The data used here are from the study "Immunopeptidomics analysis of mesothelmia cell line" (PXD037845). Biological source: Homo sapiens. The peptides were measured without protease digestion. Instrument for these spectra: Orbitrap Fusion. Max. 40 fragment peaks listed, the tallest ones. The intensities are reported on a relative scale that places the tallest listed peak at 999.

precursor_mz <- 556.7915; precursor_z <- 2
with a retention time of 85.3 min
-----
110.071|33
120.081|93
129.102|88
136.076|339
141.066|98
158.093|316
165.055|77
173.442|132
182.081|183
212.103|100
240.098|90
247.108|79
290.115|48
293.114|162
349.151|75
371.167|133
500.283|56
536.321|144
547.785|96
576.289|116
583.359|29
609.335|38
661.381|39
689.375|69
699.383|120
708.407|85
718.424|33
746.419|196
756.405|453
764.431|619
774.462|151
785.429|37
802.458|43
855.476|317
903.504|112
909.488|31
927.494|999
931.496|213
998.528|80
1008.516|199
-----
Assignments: 136.076 is imm(Y) | 182.081 is y1 | 240.098 is b2-H2O | 547.785 is prec-H2O^2 | 699.383 is y5 | 756.405 is y6 | 855.476 is y7 | 903.504 is a8 | 931.496 is b8
Sequences that fit:
- QEVGRVYVY (0.98)
Modifications: none
Formula: C51H77N13O15
Error: +2.0 ppm
Backbone bonds with an ion: 4 of 8
Source protein: Integrin alpha-5 (ITGA5, P08648)
Protein positions: 360-368
Protein's organism: Homo sapiens
Precursor neutral mass: 1111.568 Da
Order not shown by the fragments: Q1-E2, R5-V8